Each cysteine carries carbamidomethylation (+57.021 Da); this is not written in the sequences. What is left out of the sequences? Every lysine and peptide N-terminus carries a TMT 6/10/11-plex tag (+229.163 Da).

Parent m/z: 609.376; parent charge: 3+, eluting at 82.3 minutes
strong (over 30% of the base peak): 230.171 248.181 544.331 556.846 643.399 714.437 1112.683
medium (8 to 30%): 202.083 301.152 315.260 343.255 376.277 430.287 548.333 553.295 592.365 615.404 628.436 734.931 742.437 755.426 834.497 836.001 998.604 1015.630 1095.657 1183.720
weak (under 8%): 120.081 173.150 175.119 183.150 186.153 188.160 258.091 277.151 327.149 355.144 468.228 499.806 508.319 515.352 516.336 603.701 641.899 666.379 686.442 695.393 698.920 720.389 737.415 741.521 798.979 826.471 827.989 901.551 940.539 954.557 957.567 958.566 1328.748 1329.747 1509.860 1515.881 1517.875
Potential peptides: {"LSNVAPPCILRK": 0.99}
Mods: only the fixed ones
Matched intensity: 76%
Protein's organism: Mus musculus
Peak annotations: 376.277 y1 +K, 1015.630 y6, 508.319 y6²⁺, 1112.683 y7 +P, 556.846 y7²⁺, 1183.720 y8 +A, 592.365 y8²⁺, 641.899 y9²⁺ +V, 698.920 y10²⁺ +N, 742.437 y11²⁺ +S, 343.255 b1 +L, 430.287 b2 +S, 544.331 b3 +N, 643.399 b4 +V, 714.437 b5 +A, 515.352 y2-NH3, 628.436 y3-NH3, 741.521 y4-NH3, 901.551 y5-NH3, 998.604 y6-NH3, 499.806 y6-NH3²⁺, 1095.657 y7-NH3, 548.333 y7-NH3²⁺, 315.260 a1, 516.336 a3, 615.404 a4, 686.442 a5, 603.701 precursor-NH3³⁺, 202.083 internal SN, 258.091 internal PC, 301.152 internal SNV, 355.144 internal PPC, 468.228 internal PPCI, 737.415 internal PPCILR, 230.171 intact tag

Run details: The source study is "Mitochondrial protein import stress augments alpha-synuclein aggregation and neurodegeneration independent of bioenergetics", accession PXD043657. The sample derives from Mus musculus. Cleaved with trypsin. Acquisition was done on Orbitrap Fusion Lumos.